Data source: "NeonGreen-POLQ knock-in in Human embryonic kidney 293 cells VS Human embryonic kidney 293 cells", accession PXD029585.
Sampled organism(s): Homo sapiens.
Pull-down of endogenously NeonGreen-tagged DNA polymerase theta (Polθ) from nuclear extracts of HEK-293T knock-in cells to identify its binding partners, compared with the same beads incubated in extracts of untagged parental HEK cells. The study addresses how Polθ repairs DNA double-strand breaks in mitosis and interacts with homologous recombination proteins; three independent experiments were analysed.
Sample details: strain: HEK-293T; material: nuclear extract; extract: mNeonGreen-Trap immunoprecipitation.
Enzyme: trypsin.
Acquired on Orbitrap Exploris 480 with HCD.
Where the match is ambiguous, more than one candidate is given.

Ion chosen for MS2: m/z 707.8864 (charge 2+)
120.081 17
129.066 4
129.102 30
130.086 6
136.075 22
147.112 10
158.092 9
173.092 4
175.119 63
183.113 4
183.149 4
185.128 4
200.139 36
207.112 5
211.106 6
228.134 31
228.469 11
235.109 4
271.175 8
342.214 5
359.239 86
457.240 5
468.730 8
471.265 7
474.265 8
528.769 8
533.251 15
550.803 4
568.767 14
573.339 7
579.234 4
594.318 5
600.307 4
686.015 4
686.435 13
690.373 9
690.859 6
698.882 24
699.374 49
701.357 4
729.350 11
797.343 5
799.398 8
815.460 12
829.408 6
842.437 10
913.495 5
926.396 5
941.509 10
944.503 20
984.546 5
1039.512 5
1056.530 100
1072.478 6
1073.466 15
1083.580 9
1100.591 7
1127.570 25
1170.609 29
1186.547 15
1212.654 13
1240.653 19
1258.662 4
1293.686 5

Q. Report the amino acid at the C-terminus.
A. That is arginine (R).

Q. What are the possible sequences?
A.
  NLSREELVDALR (99%)

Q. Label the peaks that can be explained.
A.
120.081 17 n/a
129.066 4 n/a
129.102 30 n/a
130.086 6 n/a
136.075 22 n/a
147.112 10 n/a
158.092 9 y1-17
173.092 4 n/a
175.119 63 y1
183.113 4 n/a
183.149 4 n/a
185.128 4 internal AL
200.139 36 a2
207.112 5 n/a
211.106 6 b2-17
228.134 31 b2
228.469 11 n/a
235.109 4 n/a
271.175 8 y2-17
342.214 5 y3-17
359.239 86 y3
457.240 5 y4-17
468.730 8 n/a
471.265 7 b4
474.265 8 y4
528.769 8 b9(2+)
533.251 15 n/a
550.803 4 y9(2+)
568.767 14 n/a
573.339 7 y5
579.234 4 n/a
594.318 5 y10(2+)
600.307 4 b5
686.015 4 n/a
686.435 13 n/a
690.373 9 n/a
690.859 6 n/a
698.882 24 prec-18(2+)
699.374 49 prec-17(2+)
701.357 4 a6
729.350 11 b6
797.343 5 n/a
799.398 8 n/a
815.460 12 y7
829.408 6 n/a
842.437 10 b7
913.495 5 n/a
926.396 5 n/a
941.509 10 b8
944.503 20 y8
984.546 5 n/a
1039.512 5 b9-17
1056.530 100 b9
1072.478 6 n/a
1073.466 15 n/a
1083.580 9 y9-17
1100.591 7 y9
1127.570 25 b10
1170.609 29 y10-17
1186.547 15 n/a
1212.654 13 a11
1240.653 19 b11
1258.662 4 n/a
1293.686 5 n/a

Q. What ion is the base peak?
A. That's b9 at m/z 1056.530, in other words the first 9 residues (NLSREELVD), charge 1+.